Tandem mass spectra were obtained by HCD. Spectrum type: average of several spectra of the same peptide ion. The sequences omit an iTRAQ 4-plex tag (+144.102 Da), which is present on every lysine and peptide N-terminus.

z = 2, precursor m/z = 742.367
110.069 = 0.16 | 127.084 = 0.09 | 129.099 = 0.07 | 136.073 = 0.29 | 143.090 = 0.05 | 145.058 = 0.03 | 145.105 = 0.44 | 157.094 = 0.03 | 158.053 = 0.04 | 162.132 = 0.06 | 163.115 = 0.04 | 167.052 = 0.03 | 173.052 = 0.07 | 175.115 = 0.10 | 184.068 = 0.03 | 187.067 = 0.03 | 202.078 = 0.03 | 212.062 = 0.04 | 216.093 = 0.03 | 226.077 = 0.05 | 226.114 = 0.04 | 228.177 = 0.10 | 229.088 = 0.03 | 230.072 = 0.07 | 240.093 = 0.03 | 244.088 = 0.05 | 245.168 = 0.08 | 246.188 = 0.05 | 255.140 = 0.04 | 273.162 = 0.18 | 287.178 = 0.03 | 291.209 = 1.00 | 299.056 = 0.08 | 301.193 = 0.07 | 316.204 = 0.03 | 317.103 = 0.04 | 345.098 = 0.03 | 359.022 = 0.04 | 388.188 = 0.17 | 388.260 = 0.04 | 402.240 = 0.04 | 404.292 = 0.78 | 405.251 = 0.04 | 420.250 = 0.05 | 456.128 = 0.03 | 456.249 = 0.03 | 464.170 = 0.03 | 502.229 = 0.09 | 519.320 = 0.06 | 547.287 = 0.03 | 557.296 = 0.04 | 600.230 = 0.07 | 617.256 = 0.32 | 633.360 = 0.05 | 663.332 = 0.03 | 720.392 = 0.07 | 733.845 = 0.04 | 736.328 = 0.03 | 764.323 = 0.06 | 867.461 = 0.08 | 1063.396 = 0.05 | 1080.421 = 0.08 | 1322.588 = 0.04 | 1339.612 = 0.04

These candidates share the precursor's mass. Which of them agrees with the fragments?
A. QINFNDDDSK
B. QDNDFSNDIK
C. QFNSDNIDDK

B - QDNDFSNDIK. The b and y ion matches total 2 for A, 12 for B and 4 for C.

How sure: 0.99
Assigned peaks: whole tag 145.105, internal SN-H2O 184.068, internal SN 202.078, internal DN 230.072, a1 245.168, b1 273.162, y1 291.209, internal SND 317.103, internal DND 345.098, b2 388.188, y2 404.292, internal NDFS 464.170, b3 502.229, y3 519.320, b4-NH3 600.230, b4 617.256, y4 633.360, y5 720.392, p-NH3^2 733.845, a5 736.328, b5 764.323, y6 867.461, b8-NH3 1063.396, b8 1080.421